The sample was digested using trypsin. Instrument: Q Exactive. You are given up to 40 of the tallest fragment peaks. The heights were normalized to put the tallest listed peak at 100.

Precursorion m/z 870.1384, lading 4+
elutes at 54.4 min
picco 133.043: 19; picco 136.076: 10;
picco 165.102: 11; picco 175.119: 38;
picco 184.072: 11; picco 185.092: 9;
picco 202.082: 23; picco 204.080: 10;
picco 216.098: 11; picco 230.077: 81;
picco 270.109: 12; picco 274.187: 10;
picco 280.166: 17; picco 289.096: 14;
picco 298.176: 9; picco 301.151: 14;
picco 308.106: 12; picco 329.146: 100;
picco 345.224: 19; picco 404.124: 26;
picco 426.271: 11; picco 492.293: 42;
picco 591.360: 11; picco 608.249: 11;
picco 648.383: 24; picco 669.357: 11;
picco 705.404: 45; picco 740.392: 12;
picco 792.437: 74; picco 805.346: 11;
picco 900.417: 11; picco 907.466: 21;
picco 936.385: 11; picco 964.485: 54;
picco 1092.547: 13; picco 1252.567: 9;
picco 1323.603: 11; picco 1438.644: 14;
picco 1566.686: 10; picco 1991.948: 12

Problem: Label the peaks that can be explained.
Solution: [(329.146, "b3+"), (230.077, "b2+"), (792.437, "y8+"), (964.485, "y10+"), (705.404, "y7+"), (492.293, "y4+"), (175.119, "y1+"), (404.124, "int(C[+57.0215]AGD)"), (648.383, "y6+"), (202.082, "a2+"), (907.466, "y9+"), (133.043, "immonium C(cam)"), (345.224, "y3+"), (280.166, "int(PSL-H2O)"), (1438.644, "y14+"), (289.096, "int(C[+57.0215]Q)"), (301.151, "a3+"), (1092.547, "y11+"), (1991.948, "y19+"), (270.109, "int(GDP)"), (308.106, "int(FC[+57.0215])"), (1323.603, "y13+"), (591.360, "y5+"), (216.098, "int(SQ)"), (669.357, "int(PSLKQD)"), (426.271, "int(PSLK)"), (805.346, "b7+"), (936.385, "b8+"), (1566.686, "y15+"), (274.187, "y2+"), (1252.567, "y12+"), (185.092, "int(PS)"), (298.176, "int(PSL)")]

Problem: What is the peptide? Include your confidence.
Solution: NDVFSQNMFC[+57.0215]AGDPSLKQDAC[+57.0215]QGDSGGVFAVR
Conf.: 99%